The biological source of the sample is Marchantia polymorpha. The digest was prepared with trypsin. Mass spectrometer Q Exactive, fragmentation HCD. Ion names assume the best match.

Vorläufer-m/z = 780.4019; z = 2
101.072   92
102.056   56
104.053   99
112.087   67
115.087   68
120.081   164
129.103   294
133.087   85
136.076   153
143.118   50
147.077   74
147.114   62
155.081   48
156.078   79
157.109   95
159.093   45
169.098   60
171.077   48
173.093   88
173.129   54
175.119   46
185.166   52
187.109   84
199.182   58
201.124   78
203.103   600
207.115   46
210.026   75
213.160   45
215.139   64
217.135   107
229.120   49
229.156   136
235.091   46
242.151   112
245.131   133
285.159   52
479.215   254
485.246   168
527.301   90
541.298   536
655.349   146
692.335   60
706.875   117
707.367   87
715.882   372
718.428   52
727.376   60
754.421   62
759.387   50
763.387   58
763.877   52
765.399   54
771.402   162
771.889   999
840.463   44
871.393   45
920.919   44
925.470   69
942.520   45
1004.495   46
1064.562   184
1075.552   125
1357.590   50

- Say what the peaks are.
  y2 +SE at 235.091; y4 +PF at 479.215; y6 +GR at 692.335; y10 at 1075.552; b4 at 485.246; b6 +AV at 655.349; b7 +V at 754.421; b9 +NG at 925.470; b10++ +R at 541.298; b13++ +PFS at 706.875; b10-NH3 at 1064.562; precursor-H2O++ at 771.402; precursor-NH3++ at 771.889; immonium Q at 101.072; immonium E at 102.056; immonium R-NH3 at 112.087; immonium F at 120.081

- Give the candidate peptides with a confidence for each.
  RAQEAVVNGRPFSE, 0.99

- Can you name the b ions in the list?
  b4, b6, b7, b9, b10 and b13.

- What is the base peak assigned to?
  You are looking at precursor-NH3++ at m/z 771.889, which corresponds to the whole peptide after loss of ammonia.

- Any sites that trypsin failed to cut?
  The chain stayed uncut after R1, which makes 1.

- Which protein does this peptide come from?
  F-ATPase gamma subunit (Mp_5g19870, A0AAF6BK76), residues 94 to 107.